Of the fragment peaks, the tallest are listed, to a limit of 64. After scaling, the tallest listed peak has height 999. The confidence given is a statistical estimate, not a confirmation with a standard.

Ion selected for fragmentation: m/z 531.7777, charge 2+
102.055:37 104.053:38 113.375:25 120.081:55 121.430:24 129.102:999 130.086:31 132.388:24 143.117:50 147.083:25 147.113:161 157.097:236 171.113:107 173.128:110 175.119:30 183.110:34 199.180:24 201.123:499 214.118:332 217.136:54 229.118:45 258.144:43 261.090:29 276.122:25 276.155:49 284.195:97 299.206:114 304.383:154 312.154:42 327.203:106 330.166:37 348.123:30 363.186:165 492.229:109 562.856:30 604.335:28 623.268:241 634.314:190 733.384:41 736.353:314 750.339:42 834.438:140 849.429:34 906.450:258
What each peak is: y1+ (147.113), y2+ (276.155), y3+ (363.186), y4+ (492.229), y5+ (623.268), y6+ (736.353), y7+ (849.429), y8+ (906.450), b1+ (157.097), b2+ (214.118), b3+ (327.203), y1-NH3+ (130.086), y2-H2O+ (258.144), a1+ (129.102), a3+ (299.206), int GL-CO (143.117), int GL (171.113), int ME (261.090), int GLL (284.195), int MES (348.123), E immonium (102.055), M immonium (104.053)
Top hit: [Carbamyl]-IGLLMESEK
Certainty: 0.85
Competing matches: none found
Elemental formula: C45H79N11O16S; Theoretical neutral mass: 1061.5427 Da; Error: -1.7 ppm; Backbone bonds with an ion: 8 of 8; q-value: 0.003; Residues the ladder does not order: none

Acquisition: The sample comes from Prorocentrum donghaiense. Conditions of this sample: material: cells (field phytoplankton); setting: coastal sea, dinoflagellate bloom area; extract: tryptic peptides, high-pH reversed-phase fraction. The digestion used trypsin. Instrument: Q Exactive HF, HCD.